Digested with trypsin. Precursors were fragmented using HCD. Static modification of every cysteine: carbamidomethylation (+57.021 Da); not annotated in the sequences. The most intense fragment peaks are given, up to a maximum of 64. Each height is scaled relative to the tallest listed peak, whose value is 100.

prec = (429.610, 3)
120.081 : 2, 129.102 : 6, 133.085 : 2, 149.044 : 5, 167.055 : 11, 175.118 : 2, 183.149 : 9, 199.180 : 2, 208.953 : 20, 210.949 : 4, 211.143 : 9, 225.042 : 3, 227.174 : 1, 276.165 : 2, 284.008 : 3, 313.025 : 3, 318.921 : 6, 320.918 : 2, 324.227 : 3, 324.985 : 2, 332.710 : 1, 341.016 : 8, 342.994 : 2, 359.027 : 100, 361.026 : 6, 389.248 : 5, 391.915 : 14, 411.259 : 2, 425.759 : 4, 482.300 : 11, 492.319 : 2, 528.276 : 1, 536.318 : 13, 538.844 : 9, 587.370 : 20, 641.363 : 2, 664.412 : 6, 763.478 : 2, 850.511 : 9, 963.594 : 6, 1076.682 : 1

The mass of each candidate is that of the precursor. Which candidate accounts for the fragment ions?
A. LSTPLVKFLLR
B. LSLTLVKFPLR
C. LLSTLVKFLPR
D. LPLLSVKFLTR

D - LPLLSVKFLTR. Matched b and y ions stand at 2 for A, 2 for B, 3 for C and 16 for D.

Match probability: 0.99
Interpreted peaks:
immonium F	120.081
y1	175.118
a2	183.149
b2	211.143
y2	276.165
b3	324.227
y5++	332.710
y3	389.248
y10+++	391.915
PLLS internal	411.259
y7++	425.759
y8++	482.300
y4	536.318
y9++	538.844
y10++	587.370
y5	664.412
y6	763.478
y7	850.511
y8	963.594
y9	1076.682